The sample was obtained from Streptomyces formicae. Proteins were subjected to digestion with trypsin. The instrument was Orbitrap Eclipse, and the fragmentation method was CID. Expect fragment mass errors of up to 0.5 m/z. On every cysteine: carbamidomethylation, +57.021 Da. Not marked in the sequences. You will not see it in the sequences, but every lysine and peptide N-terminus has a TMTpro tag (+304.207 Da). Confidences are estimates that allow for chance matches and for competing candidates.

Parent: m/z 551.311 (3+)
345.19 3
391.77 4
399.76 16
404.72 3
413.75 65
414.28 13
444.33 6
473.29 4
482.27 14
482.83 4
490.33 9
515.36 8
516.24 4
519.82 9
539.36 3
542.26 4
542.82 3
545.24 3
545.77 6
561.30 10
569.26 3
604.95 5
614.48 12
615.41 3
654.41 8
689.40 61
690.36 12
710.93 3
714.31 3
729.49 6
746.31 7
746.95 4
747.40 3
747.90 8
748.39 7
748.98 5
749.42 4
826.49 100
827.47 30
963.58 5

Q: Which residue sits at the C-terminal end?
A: That is arginine (R).

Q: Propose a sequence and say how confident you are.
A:
#1 NAAQHPDVAVIGR (prob. 99%)

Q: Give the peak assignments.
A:
  826.49 y8 or b5
  413.75 y8++ or b5++
  689.40 b4
  482.27 y9++
  690.36 b4 iso1
  614.48 y6
  561.30 b3
  490.33 b2
  519.82 b7++
  654.41 b10++
  515.36 y5
  444.33 y4
  729.49 y7
  604.95 b9++
  963.58 y9
  710.93 b11++
  569.26 b8++
  615.41 y6 iso1

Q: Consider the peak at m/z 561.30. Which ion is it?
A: mz=561.30; ion=b3; description=the first 3 residues (NAA), charge 1+

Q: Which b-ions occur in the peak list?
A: b2, b3, b4, b7, b8, b9, b10 and b11.

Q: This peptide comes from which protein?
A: Acyl-CoA synthetase (KY5_2116, A0A291Q6R7), residues 25 to 37.

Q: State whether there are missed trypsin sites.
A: Zero missed sites.